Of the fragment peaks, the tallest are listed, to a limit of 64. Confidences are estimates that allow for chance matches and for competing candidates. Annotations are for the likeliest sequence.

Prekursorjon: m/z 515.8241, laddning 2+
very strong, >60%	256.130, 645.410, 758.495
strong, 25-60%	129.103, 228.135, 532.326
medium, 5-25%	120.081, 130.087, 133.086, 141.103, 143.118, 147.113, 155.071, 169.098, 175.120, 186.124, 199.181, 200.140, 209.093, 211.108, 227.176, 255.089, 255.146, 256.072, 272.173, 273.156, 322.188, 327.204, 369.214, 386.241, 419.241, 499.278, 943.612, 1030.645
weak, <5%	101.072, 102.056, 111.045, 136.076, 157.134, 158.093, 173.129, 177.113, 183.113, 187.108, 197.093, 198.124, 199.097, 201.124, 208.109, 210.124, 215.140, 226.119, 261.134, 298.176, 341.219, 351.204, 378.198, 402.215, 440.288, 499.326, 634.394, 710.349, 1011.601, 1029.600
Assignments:
120.08 → Imm-F
158.09 → y1-NH3
175.12 → y1
199.18 → int LI-CO
227.18 → int LI
255.15 → b2-H2O
256.13 → b2-NH3
272.17 → y2
273.16 → b2
369.21 → b3-NH3
386.24 → b3
402.22 → y3-NH3
419.24 → y3
499.33 → b4
532.33 → y4
645.41 → y5
758.50 → y6
943.61 → y7
1030.65 → parent
Shortlist: {"SK(cam)LILFPR": "90%"}
Modified residues: carbamidomethylation on K2 | Elemental formula: C49H83N13O11 | Monoisotopic mass: 1029.6335 Da | Error: +0.1 ppm | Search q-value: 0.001 | Protein match: Large ribosomal subunit protein eL13 (Rpl13, P47963) | Protein positions: 122-129 | Species: Mus musculus

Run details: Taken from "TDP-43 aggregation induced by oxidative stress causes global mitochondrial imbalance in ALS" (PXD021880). Species sampled: Mus musculus. Enzyme used for proteolysis: trypsin. Data were collected on Q Exactive HF. Where isotope peaks gave a fragment's charge, it was converted to its singly charged m/z.